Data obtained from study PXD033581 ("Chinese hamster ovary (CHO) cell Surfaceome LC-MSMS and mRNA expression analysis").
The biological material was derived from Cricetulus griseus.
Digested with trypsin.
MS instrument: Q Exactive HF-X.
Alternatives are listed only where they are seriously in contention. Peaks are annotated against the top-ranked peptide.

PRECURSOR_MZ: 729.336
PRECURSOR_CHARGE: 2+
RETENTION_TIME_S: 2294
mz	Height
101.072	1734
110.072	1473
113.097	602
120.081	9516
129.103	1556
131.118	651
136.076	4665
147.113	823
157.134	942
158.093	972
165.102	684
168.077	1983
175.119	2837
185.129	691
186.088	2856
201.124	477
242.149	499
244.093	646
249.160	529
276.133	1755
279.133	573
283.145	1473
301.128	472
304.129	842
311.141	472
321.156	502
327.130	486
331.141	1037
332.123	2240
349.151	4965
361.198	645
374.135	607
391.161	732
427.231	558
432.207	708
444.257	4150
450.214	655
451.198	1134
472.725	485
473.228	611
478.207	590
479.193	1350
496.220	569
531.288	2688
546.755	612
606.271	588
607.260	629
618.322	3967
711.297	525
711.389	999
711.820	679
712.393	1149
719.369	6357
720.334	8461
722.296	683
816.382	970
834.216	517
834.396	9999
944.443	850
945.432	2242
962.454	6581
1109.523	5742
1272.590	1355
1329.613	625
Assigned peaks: y1 +R = 175.119, y4 +PTA = 444.257, y5 +S = 531.288, y6 +S = 618.322, y7 +T = 719.369, y8 +N(deam) = 834.396, y9 +Q = 962.454, y10 +F = 1109.523, y11 +Y = 1272.590, y12 +G = 1329.613, b2 +QG = 186.088, b3 +Y = 349.151, b4 +F = 496.220, y4-NH3 = 427.231, y8-H2O = 816.382, y9-H2O = 944.443, y9-NH3 = 945.432, y9-H2O^2+ = 472.725, y10-NH3^2+ = 546.755, b2-H2O = 168.077, b3-H2O = 331.141, b3-NH3 = 332.123, b4-H2O = 478.207, b4-NH3 = 479.193, b5-H2O = 606.271, a1 = 101.072, a2 = 158.093, a3 = 321.156, p-H2O^2+ = 720.334, int. QN(deam) = 244.093, int. FQ = 276.133, int. YF-CO = 283.145, int. YF = 311.141, int. FQN(deam) = 391.161, immonium F = 120.081, immonium Y = 136.076
Candidate: QGYFQN(deam)TSSPTAR
Certainty: almost certain, 99%
Modifications: deamidation on N6
Formula: C62H92N18O23
Share of listed intensity explained: 82%
Bond coverage: 10 of 12
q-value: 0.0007
Source protein: Lymphotoxin B receptor (Ltbr, G3GUL9)
Position in protein: 171-183
Organism: Cricetulus griseus
Measured neutral mass: 1456.657 Da
Stretches of unproven order: P10-A12